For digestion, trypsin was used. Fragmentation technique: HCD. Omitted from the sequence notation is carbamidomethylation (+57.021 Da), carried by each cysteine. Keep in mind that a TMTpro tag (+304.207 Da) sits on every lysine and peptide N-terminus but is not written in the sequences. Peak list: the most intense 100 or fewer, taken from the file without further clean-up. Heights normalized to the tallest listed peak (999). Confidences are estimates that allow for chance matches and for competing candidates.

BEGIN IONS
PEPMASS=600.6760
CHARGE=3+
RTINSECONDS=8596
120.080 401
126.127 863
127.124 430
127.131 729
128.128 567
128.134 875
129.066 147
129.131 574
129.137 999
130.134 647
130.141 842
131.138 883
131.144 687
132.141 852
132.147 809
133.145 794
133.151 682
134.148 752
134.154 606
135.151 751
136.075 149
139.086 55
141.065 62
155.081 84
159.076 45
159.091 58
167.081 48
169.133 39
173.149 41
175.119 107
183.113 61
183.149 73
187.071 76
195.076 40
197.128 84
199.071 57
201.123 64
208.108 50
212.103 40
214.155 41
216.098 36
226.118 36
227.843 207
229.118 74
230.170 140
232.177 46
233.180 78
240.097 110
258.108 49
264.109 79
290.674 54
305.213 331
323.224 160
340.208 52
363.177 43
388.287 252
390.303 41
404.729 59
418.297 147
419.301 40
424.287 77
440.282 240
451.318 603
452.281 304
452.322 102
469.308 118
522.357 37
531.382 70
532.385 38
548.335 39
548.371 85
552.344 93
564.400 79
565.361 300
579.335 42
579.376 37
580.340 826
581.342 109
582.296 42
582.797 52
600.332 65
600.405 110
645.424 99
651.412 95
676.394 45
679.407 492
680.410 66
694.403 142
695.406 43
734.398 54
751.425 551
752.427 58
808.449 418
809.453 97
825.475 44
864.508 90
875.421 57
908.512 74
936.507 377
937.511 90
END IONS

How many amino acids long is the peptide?
Residue count: 10.

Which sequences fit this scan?
FQVEQIGENK
Reliability: 0.99
Next best: none

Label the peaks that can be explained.
129.137 reporter, 131.138 reporter, 128.134 reporter, 126.127 reporter, 132.141 reporter, 130.141 reporter, 580.340 b2, 132.147 reporter, 133.145 reporter, 134.148 reporter, 135.151 reporter, 127.131 reporter, 131.144 reporter, 133.151 reporter, 130.134 reporter, 134.154 reporter, 451.318 y1, 129.131 reporter, 128.128 reporter, 751.425 y4, 679.407 b3, 127.124 reporter, 808.449 b4, 120.080 imm. F, 936.507 b5, 305.213 tag ion, 452.281 b1, 565.361 y2, 694.403 y3, 240.097 internal EQ-H2O, 581.342 b2 iso1, 452.322 y1 iso1, 809.453 b4 iso1, 651.412 a3, 552.344 a2, 864.508 y5, 937.511 b5 iso1, 424.287 a1, 187.071 internal GE, 908.512 a5, 229.118 internal VE, 680.410 b3 iso1, 201.123 internal VE-CO, 752.427 y4 iso1, 734.398 y4-NH3, 258.108 internal EQ, 676.394 y3-H2O, 159.076 internal GE-CO, 695.406 y3 iso1, 548.335 y2-NH3